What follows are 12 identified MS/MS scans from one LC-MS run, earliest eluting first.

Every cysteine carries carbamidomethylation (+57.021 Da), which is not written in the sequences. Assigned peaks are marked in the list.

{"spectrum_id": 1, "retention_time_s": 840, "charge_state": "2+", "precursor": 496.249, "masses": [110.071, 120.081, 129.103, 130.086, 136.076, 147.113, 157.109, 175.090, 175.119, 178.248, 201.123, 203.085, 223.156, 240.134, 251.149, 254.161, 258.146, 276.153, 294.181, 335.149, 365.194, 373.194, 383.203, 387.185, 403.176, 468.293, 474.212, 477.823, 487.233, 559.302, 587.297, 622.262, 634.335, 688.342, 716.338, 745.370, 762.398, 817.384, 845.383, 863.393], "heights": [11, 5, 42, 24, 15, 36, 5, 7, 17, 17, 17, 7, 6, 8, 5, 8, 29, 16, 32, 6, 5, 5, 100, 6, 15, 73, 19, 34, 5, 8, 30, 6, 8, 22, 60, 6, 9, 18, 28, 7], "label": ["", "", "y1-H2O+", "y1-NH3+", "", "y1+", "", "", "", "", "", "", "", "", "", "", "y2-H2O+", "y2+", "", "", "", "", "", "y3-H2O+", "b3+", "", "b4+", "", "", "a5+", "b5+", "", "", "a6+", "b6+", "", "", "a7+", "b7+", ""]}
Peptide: RMDALEEK [0.99]

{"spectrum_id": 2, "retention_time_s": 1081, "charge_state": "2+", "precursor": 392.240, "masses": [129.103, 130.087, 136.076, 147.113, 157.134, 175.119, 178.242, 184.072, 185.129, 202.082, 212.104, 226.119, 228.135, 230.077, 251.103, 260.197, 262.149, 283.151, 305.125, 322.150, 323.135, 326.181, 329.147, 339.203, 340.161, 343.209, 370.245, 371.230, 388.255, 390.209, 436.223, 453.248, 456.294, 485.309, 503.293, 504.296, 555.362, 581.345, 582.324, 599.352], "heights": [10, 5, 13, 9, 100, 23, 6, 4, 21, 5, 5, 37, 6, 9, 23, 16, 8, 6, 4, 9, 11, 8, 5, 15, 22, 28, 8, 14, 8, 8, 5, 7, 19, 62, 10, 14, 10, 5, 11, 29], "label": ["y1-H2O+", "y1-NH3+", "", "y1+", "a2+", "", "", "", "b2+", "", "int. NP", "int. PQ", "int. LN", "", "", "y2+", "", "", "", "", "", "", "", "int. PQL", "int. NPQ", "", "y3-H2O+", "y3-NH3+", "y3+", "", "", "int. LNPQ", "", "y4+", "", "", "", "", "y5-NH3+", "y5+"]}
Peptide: ALNPQLK [0.99]
Probably mixed in: NDVIPAR (2+, m/z 392.72): y1+ 175.119, b2+ 230.077, b3+ 329.147, y3+ 343.209, y4+ 456.294, y5+ 555.362

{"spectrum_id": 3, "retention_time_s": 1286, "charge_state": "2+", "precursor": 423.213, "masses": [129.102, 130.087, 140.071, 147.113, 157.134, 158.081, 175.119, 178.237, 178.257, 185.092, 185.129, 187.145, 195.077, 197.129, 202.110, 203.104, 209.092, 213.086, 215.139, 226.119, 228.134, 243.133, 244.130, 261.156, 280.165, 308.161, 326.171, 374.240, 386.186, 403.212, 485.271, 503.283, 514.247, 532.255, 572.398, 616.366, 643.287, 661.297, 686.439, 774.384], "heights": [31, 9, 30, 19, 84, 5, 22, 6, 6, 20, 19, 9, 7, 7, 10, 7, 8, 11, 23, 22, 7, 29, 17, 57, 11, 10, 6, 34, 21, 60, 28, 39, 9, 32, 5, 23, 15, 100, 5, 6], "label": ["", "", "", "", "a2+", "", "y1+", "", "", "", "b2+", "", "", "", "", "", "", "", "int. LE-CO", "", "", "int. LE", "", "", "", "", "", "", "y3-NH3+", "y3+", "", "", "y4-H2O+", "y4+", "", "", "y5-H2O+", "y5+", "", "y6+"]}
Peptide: ALEEPMR [0.99]

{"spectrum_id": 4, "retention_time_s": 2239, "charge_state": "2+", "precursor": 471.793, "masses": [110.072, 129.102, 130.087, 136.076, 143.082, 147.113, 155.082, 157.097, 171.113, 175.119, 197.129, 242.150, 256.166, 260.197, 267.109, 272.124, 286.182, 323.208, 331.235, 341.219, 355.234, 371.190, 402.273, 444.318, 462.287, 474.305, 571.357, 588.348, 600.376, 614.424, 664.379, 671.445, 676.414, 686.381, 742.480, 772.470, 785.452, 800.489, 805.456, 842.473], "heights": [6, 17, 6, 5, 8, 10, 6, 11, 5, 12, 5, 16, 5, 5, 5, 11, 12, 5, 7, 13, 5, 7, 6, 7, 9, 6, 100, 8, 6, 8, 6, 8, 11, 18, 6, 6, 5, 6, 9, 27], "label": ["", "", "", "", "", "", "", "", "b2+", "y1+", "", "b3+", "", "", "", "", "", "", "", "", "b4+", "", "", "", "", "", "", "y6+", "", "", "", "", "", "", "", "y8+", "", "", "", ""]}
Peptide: VAALAASLAR [0.90]
Probably mixed in: VGVDPSVIR (2+, m/z 471.27): b2+ 157.097, b3+ 256.166, b4+ 371.190, y4+ 474.305, y5+ 571.357, y6+ 686.381, y7+ 785.452, y8+ 842.473

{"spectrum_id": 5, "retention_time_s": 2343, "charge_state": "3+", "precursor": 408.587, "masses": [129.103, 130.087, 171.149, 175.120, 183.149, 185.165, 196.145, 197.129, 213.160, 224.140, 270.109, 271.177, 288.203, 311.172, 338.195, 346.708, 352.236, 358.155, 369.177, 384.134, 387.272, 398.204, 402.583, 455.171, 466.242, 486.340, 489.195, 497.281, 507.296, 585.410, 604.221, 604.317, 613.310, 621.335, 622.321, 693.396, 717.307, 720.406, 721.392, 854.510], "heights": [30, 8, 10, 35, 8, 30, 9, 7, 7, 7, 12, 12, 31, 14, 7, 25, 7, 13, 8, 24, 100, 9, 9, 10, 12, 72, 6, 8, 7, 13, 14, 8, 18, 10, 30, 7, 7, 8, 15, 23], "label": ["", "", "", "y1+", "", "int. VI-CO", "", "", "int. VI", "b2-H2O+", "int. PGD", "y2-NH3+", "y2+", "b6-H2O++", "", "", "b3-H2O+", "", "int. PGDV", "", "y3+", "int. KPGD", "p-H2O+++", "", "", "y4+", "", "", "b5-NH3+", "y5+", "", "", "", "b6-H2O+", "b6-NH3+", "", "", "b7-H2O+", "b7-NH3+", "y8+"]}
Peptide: QIKPGDVVVIR [0.99]

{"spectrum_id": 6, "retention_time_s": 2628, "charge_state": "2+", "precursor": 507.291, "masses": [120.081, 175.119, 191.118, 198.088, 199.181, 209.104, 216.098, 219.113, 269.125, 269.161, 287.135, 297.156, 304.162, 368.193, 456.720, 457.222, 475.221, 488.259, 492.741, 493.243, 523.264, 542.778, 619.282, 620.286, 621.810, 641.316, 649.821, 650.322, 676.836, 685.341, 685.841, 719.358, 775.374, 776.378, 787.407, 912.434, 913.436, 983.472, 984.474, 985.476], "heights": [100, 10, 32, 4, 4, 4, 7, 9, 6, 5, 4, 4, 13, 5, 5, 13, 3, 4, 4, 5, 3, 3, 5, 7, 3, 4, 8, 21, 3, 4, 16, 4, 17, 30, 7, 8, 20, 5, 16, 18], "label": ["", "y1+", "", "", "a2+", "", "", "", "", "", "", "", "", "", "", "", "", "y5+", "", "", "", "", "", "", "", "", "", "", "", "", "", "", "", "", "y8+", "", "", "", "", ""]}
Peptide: LLDALAAGNR [0.90]
Probably mixed in: FAGGTVAHGVWEER (3+, m/z 505.92): b2+ 219.113, y2+ 304.162, y4+ 619.282, y6+ 775.374, y7+ 912.434, y8+ 983.472

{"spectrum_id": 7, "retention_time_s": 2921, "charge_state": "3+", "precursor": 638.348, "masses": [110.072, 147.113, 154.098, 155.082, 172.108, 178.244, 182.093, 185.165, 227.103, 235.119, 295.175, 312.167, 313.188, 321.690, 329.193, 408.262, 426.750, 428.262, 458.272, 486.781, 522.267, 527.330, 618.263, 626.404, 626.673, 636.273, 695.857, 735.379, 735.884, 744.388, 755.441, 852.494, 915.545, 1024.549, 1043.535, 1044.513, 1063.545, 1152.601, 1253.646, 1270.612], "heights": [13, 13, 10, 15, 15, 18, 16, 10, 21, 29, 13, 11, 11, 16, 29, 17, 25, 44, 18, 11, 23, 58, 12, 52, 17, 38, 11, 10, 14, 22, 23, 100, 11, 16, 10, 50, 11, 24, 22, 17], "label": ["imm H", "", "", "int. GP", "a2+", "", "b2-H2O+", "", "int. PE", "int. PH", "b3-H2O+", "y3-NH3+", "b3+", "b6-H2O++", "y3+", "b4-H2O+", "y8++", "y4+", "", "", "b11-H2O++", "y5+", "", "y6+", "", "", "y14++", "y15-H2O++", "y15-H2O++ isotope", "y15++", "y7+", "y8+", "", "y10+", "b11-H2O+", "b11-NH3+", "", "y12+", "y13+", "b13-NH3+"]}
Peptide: QAILPHTGAGDPEVVVGPR [0.99]

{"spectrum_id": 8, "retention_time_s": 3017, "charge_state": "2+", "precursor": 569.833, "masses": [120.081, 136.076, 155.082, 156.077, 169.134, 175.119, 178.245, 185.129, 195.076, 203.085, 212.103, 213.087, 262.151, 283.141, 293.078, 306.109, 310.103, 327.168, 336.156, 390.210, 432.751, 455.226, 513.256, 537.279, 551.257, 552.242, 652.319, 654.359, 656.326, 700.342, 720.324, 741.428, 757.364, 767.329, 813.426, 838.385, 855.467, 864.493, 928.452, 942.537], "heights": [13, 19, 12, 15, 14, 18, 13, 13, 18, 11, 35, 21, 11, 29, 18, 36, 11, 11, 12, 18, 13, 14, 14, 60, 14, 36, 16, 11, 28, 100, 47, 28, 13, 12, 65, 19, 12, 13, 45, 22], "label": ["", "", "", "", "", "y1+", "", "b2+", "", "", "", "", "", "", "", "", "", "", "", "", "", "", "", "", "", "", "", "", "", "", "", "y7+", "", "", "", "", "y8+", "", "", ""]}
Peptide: LAVNPVDVGVR [0.90]

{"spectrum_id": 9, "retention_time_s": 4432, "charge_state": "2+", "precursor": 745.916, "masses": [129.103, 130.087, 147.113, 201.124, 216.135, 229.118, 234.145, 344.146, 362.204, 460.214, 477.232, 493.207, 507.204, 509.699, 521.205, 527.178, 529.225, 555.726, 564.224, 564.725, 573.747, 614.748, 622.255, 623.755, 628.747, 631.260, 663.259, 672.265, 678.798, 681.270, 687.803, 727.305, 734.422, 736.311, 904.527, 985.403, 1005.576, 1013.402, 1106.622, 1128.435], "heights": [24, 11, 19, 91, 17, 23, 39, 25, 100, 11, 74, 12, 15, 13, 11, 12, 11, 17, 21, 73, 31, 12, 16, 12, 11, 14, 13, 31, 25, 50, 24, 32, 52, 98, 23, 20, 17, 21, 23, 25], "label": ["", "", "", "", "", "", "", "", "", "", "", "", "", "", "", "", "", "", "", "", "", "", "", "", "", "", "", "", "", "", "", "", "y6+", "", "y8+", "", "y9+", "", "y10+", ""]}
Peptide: AALETTGIPYVTVR [0.90]

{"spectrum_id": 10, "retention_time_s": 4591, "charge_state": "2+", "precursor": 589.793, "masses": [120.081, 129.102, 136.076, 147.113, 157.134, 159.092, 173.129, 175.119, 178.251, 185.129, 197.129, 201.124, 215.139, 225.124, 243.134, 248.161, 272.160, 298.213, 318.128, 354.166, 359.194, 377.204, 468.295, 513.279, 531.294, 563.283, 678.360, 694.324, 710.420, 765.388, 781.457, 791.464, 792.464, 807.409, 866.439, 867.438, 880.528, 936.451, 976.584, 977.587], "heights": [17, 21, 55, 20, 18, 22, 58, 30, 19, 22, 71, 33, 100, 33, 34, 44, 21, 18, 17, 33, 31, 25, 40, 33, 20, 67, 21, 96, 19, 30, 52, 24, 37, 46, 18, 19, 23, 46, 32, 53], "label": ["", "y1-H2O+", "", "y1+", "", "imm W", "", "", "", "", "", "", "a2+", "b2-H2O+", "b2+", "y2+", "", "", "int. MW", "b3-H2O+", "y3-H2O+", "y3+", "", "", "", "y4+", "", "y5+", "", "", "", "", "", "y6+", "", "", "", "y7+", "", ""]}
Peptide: ELEIMWETK [0.99]
Probably mixed in: LALVAELPPVR (2+, m/z 589.37): y1+ 175.119, b2+ 185.129, b3+ 298.213, y4+ 468.295, y6+ 710.420, y7+ 781.457, y8+ 880.528

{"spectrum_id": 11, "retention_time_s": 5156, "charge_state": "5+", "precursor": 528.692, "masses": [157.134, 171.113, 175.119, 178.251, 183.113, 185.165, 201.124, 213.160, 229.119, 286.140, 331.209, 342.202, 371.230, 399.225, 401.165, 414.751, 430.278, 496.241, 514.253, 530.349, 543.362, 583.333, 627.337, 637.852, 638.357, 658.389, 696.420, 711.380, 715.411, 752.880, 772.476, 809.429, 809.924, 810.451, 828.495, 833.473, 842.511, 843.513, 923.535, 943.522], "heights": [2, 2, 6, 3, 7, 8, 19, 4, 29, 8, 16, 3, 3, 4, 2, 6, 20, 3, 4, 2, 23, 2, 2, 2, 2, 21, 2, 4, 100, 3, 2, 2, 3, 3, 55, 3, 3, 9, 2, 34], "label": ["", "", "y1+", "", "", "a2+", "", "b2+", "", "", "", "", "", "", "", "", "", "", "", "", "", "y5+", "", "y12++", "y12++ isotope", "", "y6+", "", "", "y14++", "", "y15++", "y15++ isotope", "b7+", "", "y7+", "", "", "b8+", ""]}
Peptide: VLDTRPQLVIDDGGDLVHLLHTGR [0.90]

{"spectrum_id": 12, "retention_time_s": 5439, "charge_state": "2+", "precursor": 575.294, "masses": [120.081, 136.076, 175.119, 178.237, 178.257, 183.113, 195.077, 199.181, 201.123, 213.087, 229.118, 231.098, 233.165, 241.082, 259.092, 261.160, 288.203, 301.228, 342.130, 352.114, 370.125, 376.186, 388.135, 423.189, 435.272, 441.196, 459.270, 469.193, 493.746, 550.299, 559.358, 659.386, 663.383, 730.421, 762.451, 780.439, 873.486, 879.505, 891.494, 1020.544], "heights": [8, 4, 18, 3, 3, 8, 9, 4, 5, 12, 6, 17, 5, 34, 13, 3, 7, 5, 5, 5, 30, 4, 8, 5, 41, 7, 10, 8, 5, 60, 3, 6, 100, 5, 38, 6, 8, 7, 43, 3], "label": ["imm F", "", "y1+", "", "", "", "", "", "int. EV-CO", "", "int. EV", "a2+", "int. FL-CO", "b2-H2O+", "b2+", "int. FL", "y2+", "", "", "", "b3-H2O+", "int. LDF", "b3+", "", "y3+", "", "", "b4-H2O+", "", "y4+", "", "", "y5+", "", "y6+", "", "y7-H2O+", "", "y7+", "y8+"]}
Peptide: EEEVLDFLR [0.99]
Probably mixed in: LRPQDLGVLASLGINR (3+, m/z 574.67): y4+ 459.270, y6+ 659.386, y7+ 730.421, b7+ 780.439, b8+ 879.505

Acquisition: The sample was sourced from Moorella thermoacetica ATCC 39073. Proteins extracted with 1% SDS and 8 M urea, sonicated, trypsin digested, C18 spin column cleanup; EASY-nano-LC 1200 coupled to Orbitrap Fusion Lumos, DDA, label-free. Recorded for this sample: strain: ATCC 39073. The sample was digested using trypsin. Run on Orbitrap Fusion Lumos, fragmented with HCD.